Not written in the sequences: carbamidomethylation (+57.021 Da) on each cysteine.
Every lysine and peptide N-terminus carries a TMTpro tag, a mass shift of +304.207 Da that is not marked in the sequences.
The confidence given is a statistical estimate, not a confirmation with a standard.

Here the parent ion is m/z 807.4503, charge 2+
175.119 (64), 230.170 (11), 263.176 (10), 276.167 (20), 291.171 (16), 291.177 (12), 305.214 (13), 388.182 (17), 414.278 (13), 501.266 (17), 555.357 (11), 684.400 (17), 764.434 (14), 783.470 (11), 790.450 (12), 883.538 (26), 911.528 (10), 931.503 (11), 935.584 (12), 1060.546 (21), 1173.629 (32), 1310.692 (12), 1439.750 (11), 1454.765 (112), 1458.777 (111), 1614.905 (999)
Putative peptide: HIEVQVAQETR (confidence 0.90)
Modifications: only the fixed ones | Molecular formula: C63[13C]7H117N19[15N]2O22 | Calculated monoisotopic mass: 1612.8858 Da | Precursor error: +0.2 ppm | Organism: Python bivittatus | Observed mass: 1612.886 Da | Stretches of unproven order: H1-I2, V6-E9
Identified fragments:
- y1, 175.119
- a5, 883.538
- y2, 276.167
- y3-NH3, 388.182
- b3, 684.400
- a1, 414.278
- intact tag, 305.214
- b2, 555.357
- b4, 783.470
- b5, 911.528

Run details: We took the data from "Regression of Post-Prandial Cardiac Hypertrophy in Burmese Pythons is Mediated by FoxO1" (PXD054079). Sample: Python bivittatus. Protease for the digest: trypsin. MS instrument: Q Exactive HF-X. Fragments with a clear isotope pattern were recalculated as singly charged ions.